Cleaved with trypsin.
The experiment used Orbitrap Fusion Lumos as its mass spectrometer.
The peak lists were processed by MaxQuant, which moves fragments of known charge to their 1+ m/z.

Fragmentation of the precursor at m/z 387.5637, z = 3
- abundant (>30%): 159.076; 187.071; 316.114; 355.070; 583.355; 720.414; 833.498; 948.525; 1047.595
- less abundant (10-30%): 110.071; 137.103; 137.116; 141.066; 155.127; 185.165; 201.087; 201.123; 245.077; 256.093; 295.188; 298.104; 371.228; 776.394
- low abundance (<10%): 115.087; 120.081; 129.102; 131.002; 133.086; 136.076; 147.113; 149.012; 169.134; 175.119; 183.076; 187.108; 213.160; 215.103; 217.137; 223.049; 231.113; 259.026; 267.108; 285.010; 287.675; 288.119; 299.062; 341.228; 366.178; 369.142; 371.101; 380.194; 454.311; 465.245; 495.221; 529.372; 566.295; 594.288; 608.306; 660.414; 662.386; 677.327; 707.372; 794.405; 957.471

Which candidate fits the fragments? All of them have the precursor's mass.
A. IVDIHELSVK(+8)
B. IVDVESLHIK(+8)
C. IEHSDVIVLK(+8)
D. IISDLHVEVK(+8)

Answer: A (IVDIHELSVK(+8)).

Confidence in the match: 99%
Labelled peaks:
* 110.071 = Imm-H
* 137.116 = y1-H2O
* 155.127 = y1
* 185.165 = a2
* 213.160 = b2
* 341.228 = y3
* 366.178 = internal-DIH
* 380.194 = internal-IHE
* 454.311 = y4
* 465.245 = internal-VDIH
* 495.221 = internal-DIHE
* 583.355 = y5
* 707.372 = b6
* 720.414 = y6
* 833.498 = y7
* 948.525 = y8
* 1047.595 = y9